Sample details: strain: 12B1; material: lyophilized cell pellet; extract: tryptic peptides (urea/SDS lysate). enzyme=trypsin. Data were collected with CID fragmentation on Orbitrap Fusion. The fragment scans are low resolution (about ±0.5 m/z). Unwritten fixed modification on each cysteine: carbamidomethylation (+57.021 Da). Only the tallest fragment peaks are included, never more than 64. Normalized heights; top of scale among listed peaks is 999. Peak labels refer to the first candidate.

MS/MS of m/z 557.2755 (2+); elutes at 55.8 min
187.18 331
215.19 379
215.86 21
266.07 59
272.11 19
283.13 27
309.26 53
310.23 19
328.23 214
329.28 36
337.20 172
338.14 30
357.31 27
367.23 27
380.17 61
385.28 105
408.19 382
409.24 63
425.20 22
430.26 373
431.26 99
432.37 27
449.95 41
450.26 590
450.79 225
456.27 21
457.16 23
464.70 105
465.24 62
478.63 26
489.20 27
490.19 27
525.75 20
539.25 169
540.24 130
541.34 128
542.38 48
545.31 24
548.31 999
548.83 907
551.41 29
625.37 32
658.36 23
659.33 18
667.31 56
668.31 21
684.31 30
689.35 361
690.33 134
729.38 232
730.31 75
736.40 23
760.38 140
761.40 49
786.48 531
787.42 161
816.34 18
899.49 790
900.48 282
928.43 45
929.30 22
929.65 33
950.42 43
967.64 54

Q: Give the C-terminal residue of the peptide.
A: K, lysine.

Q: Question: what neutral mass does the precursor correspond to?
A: Computed: 1112.536 Da. Method: (m/z − 1.00728) × 2.

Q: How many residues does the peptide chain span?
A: The peptide has 10 residues.

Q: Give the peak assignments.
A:
b3-17: 266.07
b3: 283.13
b4-17: 337.20
b5-17: 408.19
b5-17 13C: 409.24
b5: 425.20
y3: 430.26
y3 13C: 431.26
y8^2+: 464.70
b6-17: 539.25
prec-18^2+: 548.31
b7-17: 667.31
b7-17 13C: 668.31
b7: 684.31
y5: 689.35
y5 13C: 690.33
y6: 760.38
y6 13C: 761.40
y8: 928.43
y8 13C: 929.30
b9-17: 950.42

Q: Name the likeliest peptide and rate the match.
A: QGPAAMQPWK - 99%

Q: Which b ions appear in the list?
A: b3, b5 and b7.

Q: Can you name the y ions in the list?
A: y3, y5, y6 and y8.

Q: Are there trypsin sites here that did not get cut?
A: Missed sites: 0.